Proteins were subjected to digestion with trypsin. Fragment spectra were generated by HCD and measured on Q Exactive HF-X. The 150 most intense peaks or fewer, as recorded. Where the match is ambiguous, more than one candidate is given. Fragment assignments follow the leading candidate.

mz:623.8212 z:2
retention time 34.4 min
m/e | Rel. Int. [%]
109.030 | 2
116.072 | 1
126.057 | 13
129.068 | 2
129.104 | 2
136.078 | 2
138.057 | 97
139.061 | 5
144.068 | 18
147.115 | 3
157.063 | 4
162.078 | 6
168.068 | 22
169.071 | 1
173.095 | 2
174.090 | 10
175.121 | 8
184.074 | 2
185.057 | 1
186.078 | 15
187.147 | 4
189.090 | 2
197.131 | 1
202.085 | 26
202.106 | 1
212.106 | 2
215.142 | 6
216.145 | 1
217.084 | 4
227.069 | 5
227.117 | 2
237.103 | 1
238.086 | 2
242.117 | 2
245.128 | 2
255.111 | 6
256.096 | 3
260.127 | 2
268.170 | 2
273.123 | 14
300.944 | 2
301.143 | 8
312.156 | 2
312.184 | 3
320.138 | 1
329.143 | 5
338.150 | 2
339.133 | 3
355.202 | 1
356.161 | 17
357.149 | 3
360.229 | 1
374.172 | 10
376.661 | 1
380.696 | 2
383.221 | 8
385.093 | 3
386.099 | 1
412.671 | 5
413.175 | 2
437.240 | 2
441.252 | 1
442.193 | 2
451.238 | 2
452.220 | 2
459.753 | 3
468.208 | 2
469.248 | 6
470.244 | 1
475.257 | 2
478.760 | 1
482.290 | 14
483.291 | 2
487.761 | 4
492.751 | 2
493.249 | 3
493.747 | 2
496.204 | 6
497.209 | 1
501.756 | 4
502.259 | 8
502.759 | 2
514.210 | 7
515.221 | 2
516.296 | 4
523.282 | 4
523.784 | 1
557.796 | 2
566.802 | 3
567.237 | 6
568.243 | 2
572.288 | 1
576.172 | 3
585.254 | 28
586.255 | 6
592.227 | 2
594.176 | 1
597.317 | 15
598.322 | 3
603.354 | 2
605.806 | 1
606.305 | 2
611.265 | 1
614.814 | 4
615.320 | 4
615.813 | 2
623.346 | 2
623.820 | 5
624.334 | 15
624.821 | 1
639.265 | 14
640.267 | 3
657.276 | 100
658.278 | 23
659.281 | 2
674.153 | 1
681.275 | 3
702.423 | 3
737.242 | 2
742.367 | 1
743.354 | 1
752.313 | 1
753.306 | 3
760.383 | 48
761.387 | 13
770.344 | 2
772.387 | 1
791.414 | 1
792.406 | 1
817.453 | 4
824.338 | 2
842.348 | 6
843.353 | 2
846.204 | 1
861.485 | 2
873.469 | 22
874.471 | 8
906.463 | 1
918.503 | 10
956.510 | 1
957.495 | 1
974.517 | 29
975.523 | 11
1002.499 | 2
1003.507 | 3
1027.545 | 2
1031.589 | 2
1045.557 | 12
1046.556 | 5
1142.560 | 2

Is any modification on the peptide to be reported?
None.

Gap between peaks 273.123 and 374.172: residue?
Peak-to-peak difference 101.049; matches threonine (T), residue mass 101.048.

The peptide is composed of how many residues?
11 amino acid residues.

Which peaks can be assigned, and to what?
136.078 -> Imm-Y, 174.090 -> a_2, 175.121 -> y_1, 184.074 -> b_2-18, 185.057 -> b_2-17, 202.085 -> b_2, 242.117 -> int(SAT-18), 245.128 -> a_3, 255.111 -> b_3-18, 256.096 -> b_3-17, 260.127 -> int(SAT), 273.123 -> b_3, 312.184 -> y_2, 356.161 -> b_4-18, 357.149 -> b_4-17, 374.172 -> b_4, 380.696 -> y_6(2+), 383.221 -> y_3, 437.240 -> y_7(2+), 469.248 -> b_5-18, 478.760 -> y_8-18(2+), 482.290 -> y_4, 483.291 -> y_4 isotope, 487.761 -> y_8(2+), 523.282 -> y_9(2+), 523.784 -> y_9(2+) isotope, 557.796 -> y_10-18(2+), 566.802 -> y_10(2+), 597.317 -> y_5, 598.322 -> y_5 isotope, 614.814 -> prec-18(2+), 615.320 -> prec-18(2+) isotope, 623.820 -> prec(2+), 742.367 -> y_6-18, 743.354 -> y_6-17, 760.383 -> y_6, 761.387 -> y_6 isotope, 873.469 -> y_7, 874.471 -> y_7 isotope, 956.510 -> y_8-18, 957.495 -> y_8-17, 974.517 -> y_8, 975.523 -> y_8 isotope, 1027.545 -> y_9-18, 1045.557 -> y_9, 1046.556 -> y_9 isotope

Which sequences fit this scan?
{"NSATIYDVAHR": 0.99}
Likely also present: DTITDVKDNVK (2+, m/z 624.34): 147.115 -> y_1, 217.084 -> b_2, 360.229 -> y_3, 475.257 -> y_4, 603.354 -> y_5, 702.423 -> y_6, 817.453 -> y_7, 918.503 -> y_8, 1031.589 -> y_9